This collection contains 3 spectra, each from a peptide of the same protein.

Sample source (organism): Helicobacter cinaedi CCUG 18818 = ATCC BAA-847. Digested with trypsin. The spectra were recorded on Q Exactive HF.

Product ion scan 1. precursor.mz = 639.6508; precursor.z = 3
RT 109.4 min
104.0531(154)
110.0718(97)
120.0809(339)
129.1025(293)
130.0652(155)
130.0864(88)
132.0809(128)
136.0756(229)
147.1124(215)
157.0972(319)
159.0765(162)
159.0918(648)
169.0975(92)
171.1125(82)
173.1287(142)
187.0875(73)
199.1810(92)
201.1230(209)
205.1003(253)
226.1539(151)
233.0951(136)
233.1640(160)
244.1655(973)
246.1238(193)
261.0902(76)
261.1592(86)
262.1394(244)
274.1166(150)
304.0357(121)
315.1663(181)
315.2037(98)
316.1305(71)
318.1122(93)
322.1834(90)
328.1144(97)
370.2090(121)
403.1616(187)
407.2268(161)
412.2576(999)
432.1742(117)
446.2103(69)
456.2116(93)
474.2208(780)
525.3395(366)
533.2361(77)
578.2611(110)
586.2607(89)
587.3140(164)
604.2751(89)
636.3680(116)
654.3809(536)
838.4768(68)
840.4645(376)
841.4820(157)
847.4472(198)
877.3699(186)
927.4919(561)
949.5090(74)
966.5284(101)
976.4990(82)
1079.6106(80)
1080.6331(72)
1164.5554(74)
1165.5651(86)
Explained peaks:
- y1, 147.11
- y2, 244.17
- y3, 315.20
- y4, 412.26
- y5, 525.34
- y6, 654.38
- y7, 840.46
- y8, 927.49
- b2, 201.12
- b3, 315.17
- b4, 446.21
- b5, 533.24
- b6, 604.28
- b9, 877.37
- y1-H2O, 129.10
- y1-NH3, 130.09
- y2-H2O, 226.15
- y6-H2O, 636.37
- b6-H2O, 586.26
- a2, 173.13
- SA internal, 159.08
- PA internal, 169.10
- SW-CO internal, 246.12
- SW internal, 274.12
- WE internal, 316.13
- SWE internal, 403.16
- Imm-M, 104.05
- Imm-W, 159.09
Rank 1: LSNMSASADISWELPAPK
Confidence: near certain

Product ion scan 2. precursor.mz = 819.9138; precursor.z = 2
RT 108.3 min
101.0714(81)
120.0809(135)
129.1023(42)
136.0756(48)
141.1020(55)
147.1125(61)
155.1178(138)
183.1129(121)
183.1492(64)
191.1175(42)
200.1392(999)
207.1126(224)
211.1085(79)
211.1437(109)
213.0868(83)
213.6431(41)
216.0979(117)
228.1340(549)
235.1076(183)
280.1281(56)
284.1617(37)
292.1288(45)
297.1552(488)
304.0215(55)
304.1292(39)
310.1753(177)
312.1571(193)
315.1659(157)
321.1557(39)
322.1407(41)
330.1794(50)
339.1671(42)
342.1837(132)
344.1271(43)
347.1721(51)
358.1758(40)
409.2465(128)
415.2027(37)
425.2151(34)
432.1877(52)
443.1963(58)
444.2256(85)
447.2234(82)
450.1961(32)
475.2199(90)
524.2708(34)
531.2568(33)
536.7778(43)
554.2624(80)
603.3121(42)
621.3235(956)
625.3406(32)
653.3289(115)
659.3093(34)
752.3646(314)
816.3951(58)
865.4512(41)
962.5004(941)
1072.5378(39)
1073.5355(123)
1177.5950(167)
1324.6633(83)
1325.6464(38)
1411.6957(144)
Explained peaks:
- y1, 147.11
- y2, 310.18
- y3, 409.25
- y4, 524.27
- y5, 621.32
- y6, 752.36
- y7, 865.45
- y8, 962.50
- y10, 1177.60
- y11, 1324.66
- y12, 1411.70
- b2, 228.13
- b3, 315.17
- y1-H2O, 129.10
- y5-H2O, 603.31
- y9-NH3, 1073.54
- y9-H2O^2, 536.78
- b2-NH3, 211.11
- b3-H2O, 297.16
- b4-H2O, 444.23
- b5-H2O, 531.26
- b6-H2O, 659.31
- a2, 200.14
- PI-CO internal, 183.15
- SF-CO internal, 207.11
- PI internal, 211.14
- PD internal, 213.09
- SQ internal, 216.10
- SF internal, 235.11
- SFS-H2O internal, 304.13
- PDV internal, 312.16
- SFS internal, 322.14
- PIM internal, 342.18
- MPD internal, 344.13
- MPDV internal, 443.20
- SFSQ internal, 450.20
- PDVY internal, 475.22
- PIMPD internal, 554.26
- PIMPDV internal, 653.33
- Imm-Q, 101.07
- Imm-F, 120.08
- Imm-Y, 136.08
Rank 1: NISFSQPIMPDVYK
Confidence: near certain

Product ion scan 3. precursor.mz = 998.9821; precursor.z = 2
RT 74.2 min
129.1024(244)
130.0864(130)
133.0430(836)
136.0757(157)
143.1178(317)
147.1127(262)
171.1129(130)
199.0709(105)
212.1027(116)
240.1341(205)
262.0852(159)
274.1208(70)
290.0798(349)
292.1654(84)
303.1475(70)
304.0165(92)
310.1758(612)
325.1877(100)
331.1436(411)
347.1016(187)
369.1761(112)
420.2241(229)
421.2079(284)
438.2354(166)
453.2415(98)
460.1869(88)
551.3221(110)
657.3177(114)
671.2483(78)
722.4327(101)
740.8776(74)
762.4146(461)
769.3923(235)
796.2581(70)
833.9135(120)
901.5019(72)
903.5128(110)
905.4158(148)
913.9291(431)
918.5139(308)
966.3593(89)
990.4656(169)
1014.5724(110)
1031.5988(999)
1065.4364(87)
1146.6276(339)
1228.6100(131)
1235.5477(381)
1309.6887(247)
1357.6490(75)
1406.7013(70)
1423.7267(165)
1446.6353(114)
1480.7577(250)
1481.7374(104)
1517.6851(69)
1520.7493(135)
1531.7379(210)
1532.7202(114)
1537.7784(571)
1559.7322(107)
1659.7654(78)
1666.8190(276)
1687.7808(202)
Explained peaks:
- y1, 147.11
- y2, 310.18
- y3, 438.24
- y4, 551.32
- y6, 762.41
- y7, 918.51
- y8, 1031.60
- y9, 1146.63
- y10, 1309.69
- y11, 1423.73
- y12, 1480.76
- y12^2, 740.88
- y13, 1537.78
- y13^2, 769.39
- y14, 1666.82
- y14^2, 833.91
- y15^2, 913.93
- b2, 171.11
- b3, 331.14
- b4, 460.19
- b9, 966.36
- b11, 1235.55
- b13, 1446.64
- b14, 1559.73
- b15, 1687.78
- y1-H2O, 129.10
- y1-NH3, 130.09
- y2-H2O, 292.17
- y3-H2O, 420.22
- y3-NH3, 421.21
- y8-NH3, 1014.57
- y11-NH3, 1406.70
- y13-NH3, 1520.75
- y15-NH3^2, 905.42
- b7-NH3, 671.25
- a2, 143.12
- a3, 303.15
- a14, 1531.74
- precursor-NH3^2, 990.47
- PN internal, 212.10
- C(+57.02)E-CO internal, 262.09
- LC(+57.02) internal, 274.12
- C(+57.02)E internal, 290.08
- PNI internal, 325.19
- C(+57.02)EG internal, 347.10
- Imm-C(cam), 133.04
- Imm-Y, 136.08
Rank 1: GLC(+57.02)EGGNYDLRPNIQYK
Confidence: near certain

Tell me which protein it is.
Outer membrane protein (HCBAA847_0796, A0AAI8MLX4).

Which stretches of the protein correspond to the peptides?
NISFSQPIMPDVYK (47-60), GLCEGGNYDLRPNIQYK (100-116), LSNMSASADISWELPAPK (227-244).

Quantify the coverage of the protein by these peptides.
Residue count: 49 covered of 259 total (19%).